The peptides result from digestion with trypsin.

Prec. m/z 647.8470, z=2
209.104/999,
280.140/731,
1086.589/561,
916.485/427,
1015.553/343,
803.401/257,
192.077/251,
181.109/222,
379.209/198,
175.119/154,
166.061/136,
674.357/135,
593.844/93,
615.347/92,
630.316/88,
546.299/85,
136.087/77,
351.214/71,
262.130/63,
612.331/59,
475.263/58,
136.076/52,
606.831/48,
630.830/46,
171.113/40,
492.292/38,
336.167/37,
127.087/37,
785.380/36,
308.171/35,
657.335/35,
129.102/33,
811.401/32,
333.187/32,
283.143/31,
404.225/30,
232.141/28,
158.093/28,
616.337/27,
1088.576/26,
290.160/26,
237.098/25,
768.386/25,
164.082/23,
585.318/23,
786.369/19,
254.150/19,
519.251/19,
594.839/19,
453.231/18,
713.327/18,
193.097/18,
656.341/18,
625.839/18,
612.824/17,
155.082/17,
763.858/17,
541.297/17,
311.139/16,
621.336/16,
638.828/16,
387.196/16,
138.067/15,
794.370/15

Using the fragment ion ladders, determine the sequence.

The precursor at m/z 647.8470 with charge 2+ has a neutral mass of 1293.679 Da.

y ions, from the C-terminus, starting at water plus a proton (19.018):
y1 175.119: +156.101 = R
y2 232.141: +57.022 = G
y3 333.187: +101.046 = T
y4 404.225: +71.038 = A
y5 475.263: +71.038 = A
y6 546.299: +71.036 = A
y7 674.357: +128.058 = Q
y8 803.401: +129.044 = E
y9 916.485: +113.084 = L/I
y10 1015.553: +99.068 = V
y11 1086.589: +71.036 = A
MH+ minus the last y ion: 208.10 = a gap consistent with A + H

b ladder as read from the N-terminus, with a proton (1.007) as the base:
b2 209.104: +208.097 = a gap consistent with A + H
b3 280.140: +71.036 = A
b4 379.209: +99.069 = V
b5 492.292: +113.083 = L/I
b6 621.336: +129.044 = E

So far the sequence reads [208.097 Da]AVLEQAAATGR, with masses in place of the unread parts. L = Leu or Ile.

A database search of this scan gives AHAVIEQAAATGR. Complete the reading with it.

- AH: calculated 208.096, observed 208.097
Total: 1293.679 Da calculated, 1293.679 Da from the precursor.

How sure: 0.99
Annotated peaks:
158.093,y1-NH3
171.113,int. AV
175.119,y1
181.109,a2
209.104,b2
232.141,y2
262.130,b3-H2O
280.140,b3
308.171,int. HAV
333.187,y3
351.214,a4
379.209,b4
387.196,y4-NH3
404.225,y4
475.263,y5
492.292,b5
546.299,y6
612.331,y12^2
621.336,b6
656.341,y7-H2O
657.335,y7-NH3
674.357,y7
786.369,y8-NH3
803.401,y8
916.485,y9
1015.553,y10
1086.589,y11